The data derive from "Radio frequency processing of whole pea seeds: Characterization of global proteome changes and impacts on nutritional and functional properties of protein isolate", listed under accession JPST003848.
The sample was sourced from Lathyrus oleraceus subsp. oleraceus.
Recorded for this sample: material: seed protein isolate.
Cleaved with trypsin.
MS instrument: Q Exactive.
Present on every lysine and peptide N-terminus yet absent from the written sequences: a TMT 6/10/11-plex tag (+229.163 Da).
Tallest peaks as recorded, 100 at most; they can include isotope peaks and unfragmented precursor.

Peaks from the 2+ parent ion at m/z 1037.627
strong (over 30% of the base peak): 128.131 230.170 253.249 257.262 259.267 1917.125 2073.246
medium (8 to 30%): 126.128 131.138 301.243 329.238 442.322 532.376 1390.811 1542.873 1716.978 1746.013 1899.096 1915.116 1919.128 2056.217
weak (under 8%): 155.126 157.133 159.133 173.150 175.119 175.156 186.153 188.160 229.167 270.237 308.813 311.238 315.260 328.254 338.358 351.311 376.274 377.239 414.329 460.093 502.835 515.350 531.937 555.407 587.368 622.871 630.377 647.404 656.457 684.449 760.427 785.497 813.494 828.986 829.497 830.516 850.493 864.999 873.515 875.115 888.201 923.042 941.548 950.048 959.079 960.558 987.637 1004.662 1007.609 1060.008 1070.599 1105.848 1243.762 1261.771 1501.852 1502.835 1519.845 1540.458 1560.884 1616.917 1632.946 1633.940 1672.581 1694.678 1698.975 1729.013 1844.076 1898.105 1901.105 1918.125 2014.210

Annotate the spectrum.
376.274: y1 | 532.376: y2 | 647.404: y3 | 1004.662: y4 | 1261.771: y6 | 1390.811: y7 | 1519.845: y8 | 760.427: y8^2 | 1632.946: y9 | 1746.013: y10 | 873.515: y10^2 | 329.238: b1 | 442.322: b2 | 555.407: b3 | 684.449: b4 | 813.494: b5 | 941.548: b6 | 1070.599: b7 | 1542.873: b9 | 1698.975: b10 | 515.350: y2-17 | 630.377: y3-17 | 987.637: y4-17 | 1243.762: y6-18 | 622.871: y6-17^2 | 1501.852: y8-18 | 1502.835: y8-17 | 864.999: y10-17^2 | 301.243: a1 | 414.329: a2 | 656.457: a4 | 785.497: a5 | 230.170: intact tag | 126.128: reporter ion | 128.131: reporter ion | 131.138: reporter ion | 1633.940: y9 isotope

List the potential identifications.
VLLEEQEKDRK (0.99)

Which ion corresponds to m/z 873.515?
The ion y10^2 gives the peak at m/z 873.515; it corresponds to the last 10 residues (LLEEQEKDRK), charge 2+.

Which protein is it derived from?
Convicilin (CVCB, P13919, Pisum sativum), residues 361 to 371; the same sequence is also encoded elsewhere (other genes: 1).

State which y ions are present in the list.
y1, y2, y3, y4, y6, y7, y8, y9 and y10.